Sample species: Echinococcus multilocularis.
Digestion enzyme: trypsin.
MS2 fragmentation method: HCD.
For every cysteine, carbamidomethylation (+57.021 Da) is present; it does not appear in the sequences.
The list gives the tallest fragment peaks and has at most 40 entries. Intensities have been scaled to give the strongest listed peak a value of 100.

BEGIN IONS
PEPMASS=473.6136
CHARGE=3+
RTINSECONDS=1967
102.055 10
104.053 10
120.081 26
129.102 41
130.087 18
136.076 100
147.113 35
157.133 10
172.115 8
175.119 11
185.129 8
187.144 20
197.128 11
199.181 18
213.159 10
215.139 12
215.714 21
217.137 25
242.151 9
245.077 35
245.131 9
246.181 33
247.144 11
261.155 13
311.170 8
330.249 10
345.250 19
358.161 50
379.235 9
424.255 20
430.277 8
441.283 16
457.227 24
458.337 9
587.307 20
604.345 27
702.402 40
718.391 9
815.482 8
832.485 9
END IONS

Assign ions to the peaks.
147.113 (y1+ +K); 246.181 (y2+ +V); 345.250 (y3+ +V); 458.337 (y4+ +I); 702.402 (y6+ +DE); 815.482 (y7+ +L); 441.283 (b4+); 604.345 (b5+ +Y); 129.102 (y1-H2O+); 130.087 (y1-NH3+); 424.255 (b4-NH3+); 157.133 (int AL-CO); 185.129 (int AL); 213.159 (int IV); 242.151 (int LQ); 245.077 (int DE); 358.161 (int LDE); 457.227 (int DEIV); 102.055 (immonium E); 136.076 (immonium Y)

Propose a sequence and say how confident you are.
KALQYLDEIVVK (prob. 99%)

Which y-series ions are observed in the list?
y1, y2, y3, y4, y6 and y7.

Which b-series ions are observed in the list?
b4 and b5.

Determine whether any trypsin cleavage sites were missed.
1 left uncut: after K1.

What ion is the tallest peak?
The annotation at m/z 136.076 is immonium Y, which stands for the immonium ion of tyrosine.